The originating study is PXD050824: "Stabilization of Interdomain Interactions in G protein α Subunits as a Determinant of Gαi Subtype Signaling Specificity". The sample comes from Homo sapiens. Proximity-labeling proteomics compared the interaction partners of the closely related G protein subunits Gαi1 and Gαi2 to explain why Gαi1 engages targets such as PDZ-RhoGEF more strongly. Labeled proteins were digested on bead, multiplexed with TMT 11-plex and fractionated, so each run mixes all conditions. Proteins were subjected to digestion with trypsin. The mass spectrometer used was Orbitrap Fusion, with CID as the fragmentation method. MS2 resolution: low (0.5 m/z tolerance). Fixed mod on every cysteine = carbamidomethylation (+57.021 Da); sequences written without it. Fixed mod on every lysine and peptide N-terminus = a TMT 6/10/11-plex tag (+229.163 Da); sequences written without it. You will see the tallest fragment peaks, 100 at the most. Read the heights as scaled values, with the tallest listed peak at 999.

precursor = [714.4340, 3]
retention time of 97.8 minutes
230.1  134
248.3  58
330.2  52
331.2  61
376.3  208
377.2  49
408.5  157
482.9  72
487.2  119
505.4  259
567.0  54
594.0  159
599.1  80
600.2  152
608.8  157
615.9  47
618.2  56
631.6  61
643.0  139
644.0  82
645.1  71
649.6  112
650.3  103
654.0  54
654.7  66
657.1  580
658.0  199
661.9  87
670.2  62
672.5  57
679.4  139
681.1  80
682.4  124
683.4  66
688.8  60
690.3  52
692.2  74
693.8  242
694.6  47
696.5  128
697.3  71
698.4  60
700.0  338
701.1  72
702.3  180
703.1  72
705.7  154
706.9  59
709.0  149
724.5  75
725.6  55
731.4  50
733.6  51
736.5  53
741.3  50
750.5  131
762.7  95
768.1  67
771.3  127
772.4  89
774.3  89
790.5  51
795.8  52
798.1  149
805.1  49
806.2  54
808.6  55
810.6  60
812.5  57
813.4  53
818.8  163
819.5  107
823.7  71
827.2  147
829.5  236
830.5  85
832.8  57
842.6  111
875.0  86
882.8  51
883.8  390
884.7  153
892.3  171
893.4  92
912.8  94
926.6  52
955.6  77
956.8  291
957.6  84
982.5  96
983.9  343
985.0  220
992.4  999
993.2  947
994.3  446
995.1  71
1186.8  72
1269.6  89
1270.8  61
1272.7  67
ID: EQLNQIKNPIEK, 99%
Mods: only the fixed ones
Molecular formula: C87[13C]12H168N21[15N]3O27
Matched intensity: 24%
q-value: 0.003
From protein: Protein jagged-1 (JAG1, P78504)
Neutral mass: 2140.280 Da
Order not fixed by the main ion series: N4-Q5, N8-I10
Peak labels: b7(2+) (657.1), b11(2+) (883.8), y2 (505.4), y5 (829.5), y1 (376.3), y11(2+) (892.3), y6(2+) (594.0), b3 (600.2), y9(2+) (771.3), b2 (487.2), b5 (842.6), y7(2+) (650.3), b9(2+) or y9-H2O(2+) (762.7), y5 iso1 (830.5), b6 (955.6), y6 (1186.8), a1 (331.2), y5-NH3 (812.5), y1 iso1 (377.2)